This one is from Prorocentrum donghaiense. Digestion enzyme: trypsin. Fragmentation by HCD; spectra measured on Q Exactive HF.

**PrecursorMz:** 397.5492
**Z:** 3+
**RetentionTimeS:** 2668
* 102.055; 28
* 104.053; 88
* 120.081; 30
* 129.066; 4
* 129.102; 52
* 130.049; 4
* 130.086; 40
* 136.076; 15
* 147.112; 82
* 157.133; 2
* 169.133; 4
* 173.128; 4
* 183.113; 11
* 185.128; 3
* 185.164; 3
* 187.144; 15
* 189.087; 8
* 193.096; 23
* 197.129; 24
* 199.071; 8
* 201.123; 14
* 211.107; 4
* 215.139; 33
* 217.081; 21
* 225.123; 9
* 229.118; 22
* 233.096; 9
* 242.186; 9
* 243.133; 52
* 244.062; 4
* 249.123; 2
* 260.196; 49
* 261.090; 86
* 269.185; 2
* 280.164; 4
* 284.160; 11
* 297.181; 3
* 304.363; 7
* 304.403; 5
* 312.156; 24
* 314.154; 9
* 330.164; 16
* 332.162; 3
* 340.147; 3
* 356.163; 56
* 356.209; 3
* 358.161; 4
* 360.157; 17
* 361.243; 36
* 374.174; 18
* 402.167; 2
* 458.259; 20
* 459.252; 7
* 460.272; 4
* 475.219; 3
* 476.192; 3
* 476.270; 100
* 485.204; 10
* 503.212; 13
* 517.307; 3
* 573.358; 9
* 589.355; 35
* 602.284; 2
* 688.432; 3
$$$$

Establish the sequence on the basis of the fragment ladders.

The precursor ion (m/z 397.5492, charge 3+) has a neutral mass of 1189.626 Da.

The y-ion series, read from the C-terminus, with a start of 19.018 (water plus a proton):
y1 147.112: +128.094 = K
y2 260.196: +113.084 = L/I
y3 361.243: +101.047 = T
y4 476.270: +115.027 = D
y5 589.355: +113.085 = L/I
Gap from the last y ion to MH+: 601.28 = a gap, not read here

The b-ion series, read from the N-terminus, with a start of 1.007 (one proton):
b2 243.133: +242.126 = possibly E + L/I, or K + N (order not shown)
b3 374.174: +131.041 = M
b4 503.212: +129.038 = E
b5 602.284: +99.072 = V

Sequence with mass gaps: {242.126}MEVLDTLK. L stands for leucine or isoleucine, which have the same mass.

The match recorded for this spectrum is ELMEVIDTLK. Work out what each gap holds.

Gap 242.126 -> EL (242.127)
Total: 1189.626 Da calculated, 1189.626 Da from the precursor.

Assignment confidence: secure, 99%
Fragment assignments: a1+ = 102.06 | imm(M) = 104.05 | y1-H2O+ = 129.10 | y1-NH3+ = 130.09 | y1+ = 147.11 | int. DT-CO = 189.09 | int. DT-H2O = 199.07 | int. EV-CO = 201.12 | int. EV-H2O = 211.11 | a2+ = 215.14 | int. DT = 217.08 | b2-H2O+ = 225.12 | int. EV = 229.12 | int. ME-CO = 233.10 | y2-H2O+ = 242.19 | b2+ = 243.13 | y2+ = 260.20 | int. ME = 261.09 | int. IDT-H2O = 312.16 | int. IDT = 330.16 | b3-H2O+ = 356.16 | int. MEV = 360.16 | y3+ = 361.24 | b3+ = 374.17 | y4-H2O+ = 458.26 | a4+ = 475.22 | y4+ = 476.27 | b4-H2O+ = 485.20 | b4+ = 503.21 | y5+ = 589.36 | b5+ = 602.28